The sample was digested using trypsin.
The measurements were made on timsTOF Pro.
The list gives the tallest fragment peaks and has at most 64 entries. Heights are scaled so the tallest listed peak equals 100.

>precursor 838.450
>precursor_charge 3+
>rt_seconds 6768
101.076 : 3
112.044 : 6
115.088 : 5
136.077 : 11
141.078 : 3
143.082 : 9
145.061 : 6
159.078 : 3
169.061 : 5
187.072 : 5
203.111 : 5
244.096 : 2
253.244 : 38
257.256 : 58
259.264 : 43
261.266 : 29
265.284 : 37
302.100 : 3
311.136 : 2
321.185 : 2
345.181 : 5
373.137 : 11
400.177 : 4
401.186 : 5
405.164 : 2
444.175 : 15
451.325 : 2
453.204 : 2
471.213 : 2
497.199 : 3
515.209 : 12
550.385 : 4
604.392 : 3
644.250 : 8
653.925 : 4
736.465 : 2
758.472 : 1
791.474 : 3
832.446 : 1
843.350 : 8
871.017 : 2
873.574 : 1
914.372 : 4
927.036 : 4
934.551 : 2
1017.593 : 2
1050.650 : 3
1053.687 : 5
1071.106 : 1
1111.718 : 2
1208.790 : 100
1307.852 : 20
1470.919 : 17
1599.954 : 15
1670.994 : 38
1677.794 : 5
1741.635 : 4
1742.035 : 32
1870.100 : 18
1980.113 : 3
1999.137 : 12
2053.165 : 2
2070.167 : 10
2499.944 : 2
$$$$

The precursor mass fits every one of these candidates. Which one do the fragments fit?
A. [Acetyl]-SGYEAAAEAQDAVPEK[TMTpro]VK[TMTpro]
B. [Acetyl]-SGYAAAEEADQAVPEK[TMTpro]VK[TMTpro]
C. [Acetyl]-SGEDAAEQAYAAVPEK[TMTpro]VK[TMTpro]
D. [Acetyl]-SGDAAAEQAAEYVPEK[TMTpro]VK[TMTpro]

D = [Acetyl]-SGDAAAEQAAEYVPEK[TMTpro]VK[TMTpro]. b and y ions that find a matching peak: 6 for A, 6 for B, 6 for C and 21 for D.

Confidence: 99%
Fragment assignments:
m/z 1208.790: y(5)
m/z 1670.994: y(9)
m/z 1742.035: y(10)
m/z 1307.852: y(6)
m/z 1870.100: y(11)
m/z 1470.919: y(7)
m/z 444.175: b(5)
m/z 1599.954: y(8)
m/z 515.209: b(6)
m/z 1999.137: y(12)
m/z 136.077: imm. Y
m/z 373.137: b(4)
m/z 2070.167: y(13)
m/z 143.082: internal AA
m/z 843.350: b(9)
m/z 644.250: b(7)
m/z 115.088: internal AA-CO
m/z 169.061: b(2)-H2O
m/z 187.072: b(2)
m/z 914.372: b(10)
m/z 550.385: y(2)
m/z 927.036: y(11)-NH3^2+
m/z 302.100: b(3)
m/z 159.078: a(2)
m/z 791.474: y(8)-H2O^2+
m/z 497.199: b(6)-H2O
m/z 2053.165: y(13)-NH3
m/z 451.325: y(1)
m/z 1111.718: y(4)
m/z 758.472: internal VPEK[TMTpro]
m/z 832.446: parent-H2O^3+
m/z 1071.106: y(14)^2+